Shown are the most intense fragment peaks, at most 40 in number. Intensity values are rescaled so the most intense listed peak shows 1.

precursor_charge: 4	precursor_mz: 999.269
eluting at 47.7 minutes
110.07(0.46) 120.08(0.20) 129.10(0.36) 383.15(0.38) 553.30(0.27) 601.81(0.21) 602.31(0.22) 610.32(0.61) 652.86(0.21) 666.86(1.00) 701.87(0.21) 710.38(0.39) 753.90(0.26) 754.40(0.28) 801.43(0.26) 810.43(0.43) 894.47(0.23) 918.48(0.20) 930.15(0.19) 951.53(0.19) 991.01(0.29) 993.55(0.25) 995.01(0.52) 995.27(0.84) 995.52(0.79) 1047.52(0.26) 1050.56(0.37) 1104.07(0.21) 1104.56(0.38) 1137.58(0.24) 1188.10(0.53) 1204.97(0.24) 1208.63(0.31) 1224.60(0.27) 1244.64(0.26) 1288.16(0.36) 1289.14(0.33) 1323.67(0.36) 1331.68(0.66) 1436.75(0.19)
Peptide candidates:
- MNHPRKDLLNISSLTDEEIHTLLDSAGPMKELFTK: 90%
Modified residues: none
Elemental formula: C174H285N47O56S2
Calculated monoisotopic mass: 3993.0340 Da
Share of listed intensity explained: 88%
Cleavages seen: 16 of 34
Observed mass: 3993.047 Da
Residues whose order the peaks leave open: M1-H3, P4-L9, H20-L22, S25-A26, P28-K35
Fragment annotation: {"110.07": "imm(H)", "120.08": "imm(F)", "129.10": "y1-H2O", "383.15": "b3", "553.30": "b9(2+)", "601.81": "b10-NH3(2+)", "602.31": "b10-NH3(2+) isotope", "610.32": "b10(2+)", "666.86": "b11(2+)", "701.87": "b12-NH3(2+)", "710.38": "b12(2+)", "753.90": "b13(2+)", "754.40": "b13(2+) isotope", "801.43": "b14-H2O(2+)", "810.43": "b14(2+)", "894.47": "y16(2+)", "918.48": "b16(2+)", "993.55": "y8", "995.01": "precursor-NH3(4+)", "995.27": "precursor-NH3(4+) isotope", "995.52": "precursor-NH3(4+) 2nd isotope", "1047.52": "b18(2+)", "1050.56": "y9", "1104.07": "b19(2+)", "1104.56": "y10-NH3", "1137.58": "y20(2+)", "1188.10": "y21(2+)", "1208.63": "y11", "1244.64": "y22(2+)", "1288.16": "y23(2+)", "1323.67": "y12", "1331.68": "y24(2+)", "1436.75": "y13"}

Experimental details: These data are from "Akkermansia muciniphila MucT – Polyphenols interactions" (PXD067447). Species sampled: Akkermansia muciniphila ATCC BAA-835. Recorded for this sample: strain: MucT (ATCC BAA-835); material: cells; medium: basal medium; treatment: vehicle control; time: 21 h. Proteolytic enzyme: trypsin. The instrument was Orbitrap Exploris 480, and the fragmentation method was HCD.